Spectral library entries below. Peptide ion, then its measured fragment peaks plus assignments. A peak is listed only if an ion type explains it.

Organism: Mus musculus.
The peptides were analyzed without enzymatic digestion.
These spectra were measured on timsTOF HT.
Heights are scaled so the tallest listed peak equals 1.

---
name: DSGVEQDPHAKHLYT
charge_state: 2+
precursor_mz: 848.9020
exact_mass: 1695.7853
mz: [533.267,596.796,605.304,651.298,707.841,731.284,789.373,839.902,966.516,1164.536]
h: [0.12,0.12,0.22,0.29,0.59,1.00,0.88,0.31,0.91,0.13]
ann: ["y4","y10-17^2+","y10^2+","b12^2+","b13^2+","b7","b14^2+","p-18^2+","y8","b11"]
Reliability: 0.99

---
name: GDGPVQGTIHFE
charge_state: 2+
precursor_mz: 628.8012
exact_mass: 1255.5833
mz: [230.075,295.124,309.123,327.129,408.189,432.187,514.268,545.275,554.255,611.286,646.320,703.342,813.389,814.367,831.403]
h: [0.08,0.12,0.09,0.08,0.14,0.30,0.09,0.07,0.10,0.11,0.18,1.00,0.09,0.21,0.34]
ann: ["b3","y2","b4-18","b4","b5-18","y3","y9^2+","y4","b6","b7","y5","y6","y7-18","y7-17","y7"]
Reliability: 0.99

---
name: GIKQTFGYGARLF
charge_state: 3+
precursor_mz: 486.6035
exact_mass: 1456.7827
mz: [506.309,528.314,546.300,563.332,644.349,726.402,732.404,766.385,783.415]
h: [0.07,0.31,0.06,1.00,0.22,0.36,0.10,0.11,0.98]
ann: ["y4","b5","y5-17","y5","y11^2+","y6","b7","y7-17","y7"]
Reliability: 0.99